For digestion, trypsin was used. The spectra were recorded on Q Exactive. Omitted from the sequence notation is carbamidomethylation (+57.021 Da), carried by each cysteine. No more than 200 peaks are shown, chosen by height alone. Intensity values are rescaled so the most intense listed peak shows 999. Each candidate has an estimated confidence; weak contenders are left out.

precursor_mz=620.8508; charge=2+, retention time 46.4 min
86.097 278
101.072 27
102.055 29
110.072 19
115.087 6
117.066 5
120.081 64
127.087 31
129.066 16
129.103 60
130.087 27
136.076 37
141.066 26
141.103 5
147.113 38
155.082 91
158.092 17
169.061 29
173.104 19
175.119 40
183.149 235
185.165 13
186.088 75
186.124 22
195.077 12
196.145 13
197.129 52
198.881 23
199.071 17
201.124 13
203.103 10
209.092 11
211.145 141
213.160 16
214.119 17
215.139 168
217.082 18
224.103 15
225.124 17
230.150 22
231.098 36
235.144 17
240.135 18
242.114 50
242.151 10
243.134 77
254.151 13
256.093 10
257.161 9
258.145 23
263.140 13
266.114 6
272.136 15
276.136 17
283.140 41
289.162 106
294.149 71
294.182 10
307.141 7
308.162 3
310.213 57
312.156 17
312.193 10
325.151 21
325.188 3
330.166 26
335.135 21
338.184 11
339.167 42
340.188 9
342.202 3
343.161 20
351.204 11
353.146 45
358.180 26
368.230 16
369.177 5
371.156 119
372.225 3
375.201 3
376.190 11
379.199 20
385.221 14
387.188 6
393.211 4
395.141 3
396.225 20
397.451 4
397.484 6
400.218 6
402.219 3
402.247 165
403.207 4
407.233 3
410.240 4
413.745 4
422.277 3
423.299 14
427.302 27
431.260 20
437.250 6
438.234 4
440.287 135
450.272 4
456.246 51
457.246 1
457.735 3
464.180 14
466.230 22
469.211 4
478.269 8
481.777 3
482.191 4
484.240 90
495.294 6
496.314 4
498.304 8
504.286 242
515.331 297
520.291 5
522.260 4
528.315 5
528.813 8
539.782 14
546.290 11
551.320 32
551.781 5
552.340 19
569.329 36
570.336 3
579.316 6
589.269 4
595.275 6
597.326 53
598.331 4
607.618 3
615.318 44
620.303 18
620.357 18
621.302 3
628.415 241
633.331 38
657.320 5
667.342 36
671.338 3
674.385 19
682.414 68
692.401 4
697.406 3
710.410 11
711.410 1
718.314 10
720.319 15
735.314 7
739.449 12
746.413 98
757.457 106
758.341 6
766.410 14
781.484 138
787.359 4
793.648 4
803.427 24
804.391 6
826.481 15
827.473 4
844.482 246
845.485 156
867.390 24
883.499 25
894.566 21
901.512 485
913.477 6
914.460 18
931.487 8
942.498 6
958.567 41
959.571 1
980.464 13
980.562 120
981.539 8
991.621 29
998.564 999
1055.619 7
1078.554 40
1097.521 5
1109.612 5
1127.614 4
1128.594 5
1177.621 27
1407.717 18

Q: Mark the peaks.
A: y1 +R (175.119), y3 +GG (289.162), y4 +I (402.247), y5 +I (515.331), y6 +I (628.415), y7 +E (757.457), y8 +S (844.482), y9 +G (901.512), y10 +P (998.564), y11 +E (1127.614), b2 +IE (243.134), b3 +P (340.188), b5 +GS (484.240), y1-NH3 (158.092), y3-NH3 (272.136), y4-NH3 (385.221), y5-NH3 (498.304), y7-H2O (739.449), y8-H2O (826.481), y8-H2O^2 (413.745), y9-H2O (883.499), y10-H2O (980.562), y10-NH3 (981.539), b2-H2O (225.124), b4-H2O (379.199), b5-H2O (466.230), b6-H2O (595.275), a2 (215.139), a3 (312.193), a5 (456.246), int PG-CO (127.087), int PG (155.082), int SE-H2O (199.071), int SE (217.082), int PGS-H2O (224.103), int PGS (242.114), int SEI-H2O (312.156), int SEI (330.166), int EPGS (371.156), int GSEI (387.188), int PGSEII (597.326), immonium L/I (86.097), immonium E (102.055), a5 M+1 (457.246), int PGSEII M+1 (598.331), y8 M+1 (845.485)

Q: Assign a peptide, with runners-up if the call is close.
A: IEPGSEIIIGGR (prob. 99%)

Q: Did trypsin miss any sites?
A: Count: 0.

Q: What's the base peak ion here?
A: m/z 998.564 is y10: the last 10 residues (PGSEIIIGGR), charge 1+.

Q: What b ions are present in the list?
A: b2, b3 and b5.